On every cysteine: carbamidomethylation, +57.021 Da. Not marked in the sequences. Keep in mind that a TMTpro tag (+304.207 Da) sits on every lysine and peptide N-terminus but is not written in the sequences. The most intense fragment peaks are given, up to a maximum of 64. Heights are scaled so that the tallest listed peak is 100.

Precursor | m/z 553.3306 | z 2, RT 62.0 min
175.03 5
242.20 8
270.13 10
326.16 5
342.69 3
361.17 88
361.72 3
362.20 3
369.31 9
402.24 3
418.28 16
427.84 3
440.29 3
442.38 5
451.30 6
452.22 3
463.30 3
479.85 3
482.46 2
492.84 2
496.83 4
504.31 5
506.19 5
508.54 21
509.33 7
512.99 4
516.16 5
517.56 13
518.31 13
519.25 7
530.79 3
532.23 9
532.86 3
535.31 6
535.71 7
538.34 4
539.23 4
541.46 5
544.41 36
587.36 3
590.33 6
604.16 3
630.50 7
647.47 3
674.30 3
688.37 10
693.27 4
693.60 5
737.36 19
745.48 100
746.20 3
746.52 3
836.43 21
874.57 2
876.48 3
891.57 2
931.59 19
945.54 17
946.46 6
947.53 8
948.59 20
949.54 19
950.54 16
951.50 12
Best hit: LVLDGER (fair, 80%)
Observed mass: 1104.647 Da
Annotated peaks:
  361.17 y3
  418.28 b1
  517.56 b2
  544.41 p-H2O²⁺
  630.50 b3
  688.37 y6
  745.48 b4
  931.59 b6

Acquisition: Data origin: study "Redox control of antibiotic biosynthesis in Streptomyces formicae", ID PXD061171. Sample: Streptomyces formicae. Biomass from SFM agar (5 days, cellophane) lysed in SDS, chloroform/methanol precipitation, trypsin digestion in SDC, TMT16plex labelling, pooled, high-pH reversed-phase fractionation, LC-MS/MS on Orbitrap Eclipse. The sample: material: whole-cell biomass; medium: SFM agar; time: 5 days growth. Proteins were subjected to digestion with trypsin. Instrument: Orbitrap Eclipse, CID. Fragment masses are of low resolution, good to about 0.5 m/z.